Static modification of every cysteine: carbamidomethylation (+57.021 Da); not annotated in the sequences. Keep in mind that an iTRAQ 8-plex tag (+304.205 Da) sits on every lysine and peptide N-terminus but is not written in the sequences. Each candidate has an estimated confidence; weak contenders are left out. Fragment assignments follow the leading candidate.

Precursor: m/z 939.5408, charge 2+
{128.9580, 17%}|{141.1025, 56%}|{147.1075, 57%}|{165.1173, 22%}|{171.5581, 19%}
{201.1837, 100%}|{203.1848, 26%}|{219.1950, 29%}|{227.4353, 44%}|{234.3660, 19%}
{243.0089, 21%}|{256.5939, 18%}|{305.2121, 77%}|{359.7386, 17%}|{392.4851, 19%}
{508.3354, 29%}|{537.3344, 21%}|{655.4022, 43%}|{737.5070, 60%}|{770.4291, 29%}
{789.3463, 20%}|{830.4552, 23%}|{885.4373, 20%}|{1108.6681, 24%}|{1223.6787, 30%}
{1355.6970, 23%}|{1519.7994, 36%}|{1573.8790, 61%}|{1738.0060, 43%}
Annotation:
- 305.2121: intact tag
- 508.3354: y_2
- 655.4022: y_3
- 737.5070: b_1
- 770.4291: y_4
- 1223.6787: b_5
Peptide: KQQDDFGK
Reliability: secure, 98%
Modifications: only the fixed ones; Molecular formula: C62[13C]21H136N21[15N]3O24; Intensity explained: 27%; Bonds covered: 4 of 7; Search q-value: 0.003; Order taken from the database: Q2-D4, G7-K8

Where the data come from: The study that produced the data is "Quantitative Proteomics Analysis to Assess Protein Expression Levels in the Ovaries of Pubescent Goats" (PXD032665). The sample analysed here came from Capra hircus. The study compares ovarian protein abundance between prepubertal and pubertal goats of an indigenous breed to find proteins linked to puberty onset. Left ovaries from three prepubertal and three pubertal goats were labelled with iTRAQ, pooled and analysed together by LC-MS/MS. Sample details: strain: Anhui white goat; material: ovary; itraq mix: prepubertal and pubertal ovaries. The proteins underwent trypsin digestion. Analysis was carried out on Q Exactive HF.